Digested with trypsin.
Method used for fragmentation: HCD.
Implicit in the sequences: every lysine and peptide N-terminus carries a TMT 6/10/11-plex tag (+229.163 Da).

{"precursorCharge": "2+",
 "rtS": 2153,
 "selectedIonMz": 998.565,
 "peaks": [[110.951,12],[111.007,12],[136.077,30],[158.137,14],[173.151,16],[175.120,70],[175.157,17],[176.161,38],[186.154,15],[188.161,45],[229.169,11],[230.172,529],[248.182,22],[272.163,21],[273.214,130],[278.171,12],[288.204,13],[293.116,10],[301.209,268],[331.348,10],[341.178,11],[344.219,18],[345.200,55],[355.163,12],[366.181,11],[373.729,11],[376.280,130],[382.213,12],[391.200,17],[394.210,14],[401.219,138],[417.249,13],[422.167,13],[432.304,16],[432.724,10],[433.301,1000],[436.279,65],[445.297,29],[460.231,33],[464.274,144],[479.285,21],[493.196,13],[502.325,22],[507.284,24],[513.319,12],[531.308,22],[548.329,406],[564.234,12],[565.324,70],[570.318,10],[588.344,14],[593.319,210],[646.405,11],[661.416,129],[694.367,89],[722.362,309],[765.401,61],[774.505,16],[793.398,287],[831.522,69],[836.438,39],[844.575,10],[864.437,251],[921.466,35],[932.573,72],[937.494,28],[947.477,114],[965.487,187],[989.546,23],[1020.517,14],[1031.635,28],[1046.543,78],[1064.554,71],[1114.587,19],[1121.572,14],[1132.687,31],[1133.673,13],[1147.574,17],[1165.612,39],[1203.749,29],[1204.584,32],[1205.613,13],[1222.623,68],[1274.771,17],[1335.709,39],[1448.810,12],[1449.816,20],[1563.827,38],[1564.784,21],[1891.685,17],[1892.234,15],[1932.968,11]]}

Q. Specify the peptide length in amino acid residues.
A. It contains 15 residues.

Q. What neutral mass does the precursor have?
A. From (m/z − 1.00728) × 2 we get 1995.115 Da.

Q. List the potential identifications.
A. AYEEAATVTGIIN[+0.9840]GK (prob. 0.99)

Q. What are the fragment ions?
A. 136.077 [Imm-Y] | 230.172 [intact tag] | 272.163 [internal ATV] | 273.214 [a1] | 293.116 [internal YE] | 301.209 [b1] | 376.280 [y1] | 433.301 [y2] | 436.279 [a2] | 464.274 [b2] | 493.196 [internal YEEA] | 531.308 [y3-NH3] | 548.329 [y3] | 565.324 [a3] | 593.319 [b3] | 661.416 [y4] | 694.367 [a4] | 722.362 [b4] | 765.401 [a5] | 774.505 [y5] | 793.398 [b5] | 831.522 [y6] | 836.438 [a6] | 864.437 [b6] | 932.573 [y7] | 937.494 [a7] | 947.477 [b7-H2O] | 965.487 [b7] | 1031.635 [y8] | 1046.543 [b8-H2O] | 1064.554 [b8] | 1132.687 [y9] | 1165.612 [b9] | 1222.623 [b10] | 1274.771 [y11] | 1335.709 [b11] | 1448.810 [b12] | 1449.816 [b12+i] | 1563.827 [b13]

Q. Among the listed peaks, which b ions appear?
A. b1, b2, b3, b4, b5, b6, b7, b8, b9, b10, b11, b12 and b13.

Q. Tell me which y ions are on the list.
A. y1, y2, y3, y4, y5, y6, y7, y8, y9 and y11.

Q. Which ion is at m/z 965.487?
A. m/z 965.487: b7, the first 7 residues (AYEEAAT), charge 1+.